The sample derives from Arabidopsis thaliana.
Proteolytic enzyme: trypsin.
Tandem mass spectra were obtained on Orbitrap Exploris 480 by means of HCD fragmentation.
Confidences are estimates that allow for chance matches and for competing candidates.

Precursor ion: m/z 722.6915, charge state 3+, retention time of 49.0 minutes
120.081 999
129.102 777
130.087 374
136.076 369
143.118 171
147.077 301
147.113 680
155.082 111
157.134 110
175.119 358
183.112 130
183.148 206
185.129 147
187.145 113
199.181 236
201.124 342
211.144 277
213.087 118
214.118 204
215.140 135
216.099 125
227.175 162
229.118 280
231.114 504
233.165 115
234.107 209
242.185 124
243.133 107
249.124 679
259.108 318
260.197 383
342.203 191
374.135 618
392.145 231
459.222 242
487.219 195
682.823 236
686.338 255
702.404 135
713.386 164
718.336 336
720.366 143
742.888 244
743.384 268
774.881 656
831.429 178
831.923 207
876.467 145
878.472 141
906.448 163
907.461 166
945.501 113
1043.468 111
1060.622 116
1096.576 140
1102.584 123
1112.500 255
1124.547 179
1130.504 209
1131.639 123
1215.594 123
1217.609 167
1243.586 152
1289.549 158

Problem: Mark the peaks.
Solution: 120.081 (immonium F), 129.102 (y1-H2O), 130.087 (y1-NH3), 147.113 (y1), 157.134 (int(LA-CO)), 185.129 (int(LA)), 187.145 (y3^2), 199.181 (int(LI-CO)), 201.124 (int(DL-CO)), 227.175 (int(LI)), 229.118 (int(DL)), 242.185 (y2-H2O), 249.124 (a2), 259.108 (b2-H2O), 260.197 (y2), 342.203 (int(DLI)), 374.135 (b3-H2O), 392.145 (b3), 487.219 (b4-H2O), 682.823 (y11^2), 686.338 (y12-CH4SO^2), 713.386 (b6-H2O), 718.336 (y12^2), 742.888 (y13-CH4SO^2), 743.384 (y13-CH4SO^2+i), 774.881 (y13^2), 831.429 (y14^2), 1102.584 (y9), 1217.609 (y10), 1243.586 (b11-CH4SO)

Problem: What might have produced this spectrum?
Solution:
1. EFDLILAM(ox)DDQNKEDILK (0.99)

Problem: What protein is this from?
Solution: ADP-ribosyl cyclase/cyclic ADP-ribose hydrolase (B7U881), residues 93 to 110; it is shared, with other genes numbering 7.